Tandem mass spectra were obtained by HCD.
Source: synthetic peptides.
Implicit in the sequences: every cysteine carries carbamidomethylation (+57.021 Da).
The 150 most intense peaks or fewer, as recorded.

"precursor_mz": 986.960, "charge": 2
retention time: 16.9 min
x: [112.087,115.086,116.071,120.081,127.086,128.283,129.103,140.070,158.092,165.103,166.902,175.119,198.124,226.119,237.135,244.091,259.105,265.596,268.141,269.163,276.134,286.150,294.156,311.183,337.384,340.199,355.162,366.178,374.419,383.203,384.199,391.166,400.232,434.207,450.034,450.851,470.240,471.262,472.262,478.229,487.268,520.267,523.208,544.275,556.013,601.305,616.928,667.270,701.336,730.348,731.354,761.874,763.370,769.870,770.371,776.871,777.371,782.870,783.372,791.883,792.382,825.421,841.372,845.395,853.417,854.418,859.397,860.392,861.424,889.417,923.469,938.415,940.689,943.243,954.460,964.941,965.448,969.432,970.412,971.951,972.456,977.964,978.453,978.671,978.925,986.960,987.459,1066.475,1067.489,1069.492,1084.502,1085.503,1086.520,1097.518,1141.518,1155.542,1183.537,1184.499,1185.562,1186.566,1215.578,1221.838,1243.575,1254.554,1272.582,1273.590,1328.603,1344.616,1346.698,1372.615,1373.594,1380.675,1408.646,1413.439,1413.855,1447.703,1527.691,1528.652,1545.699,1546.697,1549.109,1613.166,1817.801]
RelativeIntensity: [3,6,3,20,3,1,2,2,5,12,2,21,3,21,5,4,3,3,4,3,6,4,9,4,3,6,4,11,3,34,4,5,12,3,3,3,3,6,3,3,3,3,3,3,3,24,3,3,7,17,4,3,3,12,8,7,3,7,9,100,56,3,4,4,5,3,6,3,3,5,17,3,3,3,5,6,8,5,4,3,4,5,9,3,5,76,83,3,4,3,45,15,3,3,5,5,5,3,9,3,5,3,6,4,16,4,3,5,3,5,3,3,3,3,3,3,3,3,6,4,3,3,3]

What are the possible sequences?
{"FQDGPRSTPQEEGGSPQR": 0.99}

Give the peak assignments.
| m/z | ion |
|---|---|
| 112.087 | imm R-NH3 |
| 120.081 | imm F |
| 158.092 | y1-NH3 |
| 175.119 | y1 |
| 198.124 | int PQ-CO |
| 226.119 | int PQ |
| 244.091 | int QD |
| 259.105 | b2-NH3 |
| 276.134 | b2 |
| 286.150 | y2-NH3 |
| 311.183 | int GPR |
| 355.162 | int PQE |
| 383.203 | y3-NH3 |
| 391.166 | b3 |
| 400.232 | y3 |
| 470.240 | y4-NH3 |
| 487.268 | y4 |
| 544.275 | y5 |
| 601.305 | y6 |
| 701.336 | b6 |
| 730.348 | y7 |
| 731.354 | y7 13C |
| 763.370 | y14(2+) |
| 782.870 | y15-H2O(2+) |
| 783.372 | y15-NH3(2+) |
| 791.883 | y15(2+) |
| 792.382 | y15(2+) 13C |
| 841.372 | y8-H2O |
| 859.397 | y8 |
| 861.424 | a8 |
| 889.417 | b8 |
| 969.432 | b9-NH3 |
| 970.412 | y9-NH3 |
| 977.964 | parent-H2O(2+) |
| 978.453 | parent-NH3(2+) |
| 986.960 | parent(2+) |
| 987.459 | parent(2+) 13C |
| 1066.475 | y10-H2O |
| 1067.489 | y10-NH3 |
| 1084.502 | y10 |
| 1085.503 | y10 13C |
| 1097.518 | b10-NH3 |
| 1185.562 | y11 |
| 1186.566 | y11 13C |
| 1215.578 | a11 |
| 1243.575 | b11 |
| 1254.554 | y12-H2O |
| 1272.582 | y12 |
| 1273.590 | y12 13C |
| 1344.616 | a12 |
| 1372.615 | b12 |

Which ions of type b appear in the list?
b2, b3, b6, b8, b11 and b12.

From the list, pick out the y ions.
y1, y3, y4, y5, y6, y7, y8, y10, y11, y12, y14 and y15.

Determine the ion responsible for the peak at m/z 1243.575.
What appears at m/z 1243.575 is b11, namely the first 11 residues (FQDGPRSTPQE), charge 1+.